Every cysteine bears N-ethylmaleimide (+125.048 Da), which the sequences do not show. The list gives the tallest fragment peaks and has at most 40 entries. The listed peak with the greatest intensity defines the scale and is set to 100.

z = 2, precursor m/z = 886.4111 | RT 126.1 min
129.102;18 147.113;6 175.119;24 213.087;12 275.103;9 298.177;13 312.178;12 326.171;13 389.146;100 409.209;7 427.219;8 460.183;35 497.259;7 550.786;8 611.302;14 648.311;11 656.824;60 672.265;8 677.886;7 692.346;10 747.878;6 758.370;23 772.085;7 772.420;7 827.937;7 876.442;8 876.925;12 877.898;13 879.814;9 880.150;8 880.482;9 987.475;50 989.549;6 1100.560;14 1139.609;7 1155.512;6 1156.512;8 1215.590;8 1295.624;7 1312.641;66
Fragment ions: y1 at 175.119; y2 at 312.178; y4 at 497.259; y5 at 611.302; y6 at 758.370; y8 at 987.475; y9 at 1100.560; y9^2 at 550.786; y10 at 1215.590; y11 at 1312.641; y11^2 at 656.824; y12^2 at 692.346; b2 at 275.103; b3 at 389.146; b4 at 460.183; b6 at 672.265; y11-NH3 at 1295.624; y11-NH3^2 at 648.311; precursor-NH3^2 at 877.898; internal PD at 213.087; internal PDI at 326.171; internal PDIT at 427.219
Best match: [-17.0265]-QYNAPDITQFNNAHR [firm]
Modifications: cyclisation to pyroglutamate on the N-terminus; Precursor error: +0.1 ppm; Matched intensity: 77%; Backbone bonds with an ion: 11 of 14; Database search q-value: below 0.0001

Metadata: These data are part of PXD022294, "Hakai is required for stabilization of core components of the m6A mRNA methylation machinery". The specimen is from Drosophila melanogaster. Sample details: strain: S2R+; material: cells; genotype: control knockdown (lacZ dsRNA). The protein sample was treated with trypsin for digestion. Instrument used: Q Exactive Plus. Fragmentation used: HCD.